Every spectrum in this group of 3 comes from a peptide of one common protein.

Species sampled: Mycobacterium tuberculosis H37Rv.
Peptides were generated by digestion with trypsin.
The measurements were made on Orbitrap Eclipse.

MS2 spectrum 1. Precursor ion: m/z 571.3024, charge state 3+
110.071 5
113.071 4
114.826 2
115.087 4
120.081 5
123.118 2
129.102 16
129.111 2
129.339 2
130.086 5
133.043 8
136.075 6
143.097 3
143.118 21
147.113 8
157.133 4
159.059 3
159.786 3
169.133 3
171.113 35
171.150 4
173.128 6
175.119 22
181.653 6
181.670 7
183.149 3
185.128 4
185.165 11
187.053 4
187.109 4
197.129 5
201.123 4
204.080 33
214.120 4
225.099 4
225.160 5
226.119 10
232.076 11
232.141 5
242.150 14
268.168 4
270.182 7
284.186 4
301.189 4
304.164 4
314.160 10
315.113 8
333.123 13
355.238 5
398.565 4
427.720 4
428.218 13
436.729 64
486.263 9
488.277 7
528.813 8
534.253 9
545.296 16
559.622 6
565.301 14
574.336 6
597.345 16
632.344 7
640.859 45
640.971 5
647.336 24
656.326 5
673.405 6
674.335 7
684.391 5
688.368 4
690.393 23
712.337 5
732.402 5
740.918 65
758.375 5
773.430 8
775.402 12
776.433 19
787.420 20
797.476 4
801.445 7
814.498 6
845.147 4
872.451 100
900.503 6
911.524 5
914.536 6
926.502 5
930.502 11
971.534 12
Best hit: C[+57.0215]ATVSHLELEQLRR (near certain, 99%)
Fragment ions: 175.119 -> y1+; 814.498 -> y6+; 528.813 -> y8++; 597.345 -> y9++; 640.859 -> y10++; 690.393 -> y11++; 740.918 -> y12++; 776.433 -> y13++; 232.076 -> b2+; 333.123 -> b3+; 926.502 -> y7-NH3+; 632.344 -> y10-NH3++; 732.402 -> y12-NH3++; 315.113 -> b3-H2O+; 133.043 -> a1+; 204.080 -> a2+; 565.301 -> precursor-H2O+++; 110.071 -> imm H
Probably mixed in: VAAIIEPDVSK [z=2] - 147.113 -> y1+; 171.113 -> b2+; 242.150 -> b3+; 355.238 -> b4+; 545.296 -> y5+; 674.335 -> y6+; 787.420 -> y7+; 900.503 -> y8+

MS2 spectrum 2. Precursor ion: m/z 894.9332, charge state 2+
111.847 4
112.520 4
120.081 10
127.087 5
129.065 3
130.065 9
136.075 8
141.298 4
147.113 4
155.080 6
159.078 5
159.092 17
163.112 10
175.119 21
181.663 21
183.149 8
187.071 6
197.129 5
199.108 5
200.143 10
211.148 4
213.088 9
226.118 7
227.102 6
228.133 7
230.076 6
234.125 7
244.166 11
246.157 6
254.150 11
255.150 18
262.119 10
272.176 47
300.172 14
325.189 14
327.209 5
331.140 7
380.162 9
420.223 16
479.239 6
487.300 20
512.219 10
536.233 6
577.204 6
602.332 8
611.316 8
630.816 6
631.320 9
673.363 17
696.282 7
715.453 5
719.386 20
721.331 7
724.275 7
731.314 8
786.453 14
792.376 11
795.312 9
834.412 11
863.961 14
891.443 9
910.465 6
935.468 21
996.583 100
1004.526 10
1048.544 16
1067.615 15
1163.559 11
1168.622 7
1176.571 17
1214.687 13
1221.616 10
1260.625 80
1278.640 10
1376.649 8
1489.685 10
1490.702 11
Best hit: WLNDPDLTDWLSSAR (near certain, 99%)
Fragment ions: 175.119 -> y1+; 246.157 -> y2+; 420.223 -> y4+; 719.386 -> y6+; 834.412 -> y7+; 935.468 -> y8+; 1048.544 -> y9+; 1260.625 -> y11+; 630.816 -> y11++; 1489.685 -> y13+; 300.172 -> b2+; 512.219 -> b4-NH3+; 272.176 -> a2+; 159.092 -> imm W; 631.320 -> y11++ isotope
Probably mixed in: LGTALGANGATLAGLAGVGDLVATC[+57.0215]TSPR [z=3] - 721.331 -> y6+; 891.443 -> y8+; 1004.526 -> y9+; 1176.571 -> y11+

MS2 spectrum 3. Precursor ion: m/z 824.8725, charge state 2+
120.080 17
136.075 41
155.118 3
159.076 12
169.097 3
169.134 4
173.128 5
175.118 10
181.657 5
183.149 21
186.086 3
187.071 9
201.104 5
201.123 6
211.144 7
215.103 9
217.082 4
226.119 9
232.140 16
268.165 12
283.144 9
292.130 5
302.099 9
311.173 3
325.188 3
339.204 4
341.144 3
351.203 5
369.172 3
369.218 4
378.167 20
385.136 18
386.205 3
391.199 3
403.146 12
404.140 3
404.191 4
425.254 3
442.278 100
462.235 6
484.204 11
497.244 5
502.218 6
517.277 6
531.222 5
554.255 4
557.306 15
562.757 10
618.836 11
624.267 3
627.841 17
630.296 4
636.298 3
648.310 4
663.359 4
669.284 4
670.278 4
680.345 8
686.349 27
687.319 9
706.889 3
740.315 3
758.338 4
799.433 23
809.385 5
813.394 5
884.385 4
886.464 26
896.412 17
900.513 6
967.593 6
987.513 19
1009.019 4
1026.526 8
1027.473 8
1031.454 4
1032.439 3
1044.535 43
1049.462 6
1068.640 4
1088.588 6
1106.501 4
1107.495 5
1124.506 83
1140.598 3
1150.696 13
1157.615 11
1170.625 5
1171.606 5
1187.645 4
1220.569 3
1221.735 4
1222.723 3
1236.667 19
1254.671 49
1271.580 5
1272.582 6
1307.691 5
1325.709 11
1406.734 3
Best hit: VDYFPMSEYLGDGR (near certain, 99%)
Fragment ions: 175.118 -> y1+; 232.140 -> y2+; 404.191 -> y4+; 517.277 -> y5+; 680.345 -> y6+; 809.385 -> y7+; 896.412 -> y8+; 1124.506 -> y10+; 562.757 -> y10++; 1271.580 -> y11+; 636.298 -> y11++; 215.103 -> b2+; 378.167 -> b3+; 1106.501 -> y10-H2O+; 1107.495 -> y10-NH3+; 120.080 -> imm F; 136.075 -> imm Y; 1272.582 -> y11+ isotope
Probably mixed in: DADTVNAASGFVAPLGTSIEDPVAR [z=3] - 187.071 -> b2+; 302.099 -> b3+; 403.146 -> b4+; 442.278 -> y4+; 502.218 -> b5+; 557.306 -> y5+; 686.349 -> y6+; 758.338 -> b8+; 799.433 -> y7+; 886.464 -> y8+; 987.513 -> y9+; 1044.535 -> y10+; 1049.462 -> b11+; 1157.615 -> y11+; 1254.671 -> y12+; 1325.709 -> y13+

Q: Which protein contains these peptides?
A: Uncharacterized protein Rv2000 (Rv2000, P9WLN7).

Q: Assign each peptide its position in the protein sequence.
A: VDYFPMSEYLGDGR (178-191), CATVSHLELEQLRR (345-358), WLNDPDLTDWLSSAR (473-487).

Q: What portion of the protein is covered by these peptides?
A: Coverage 8% (43/537 residues).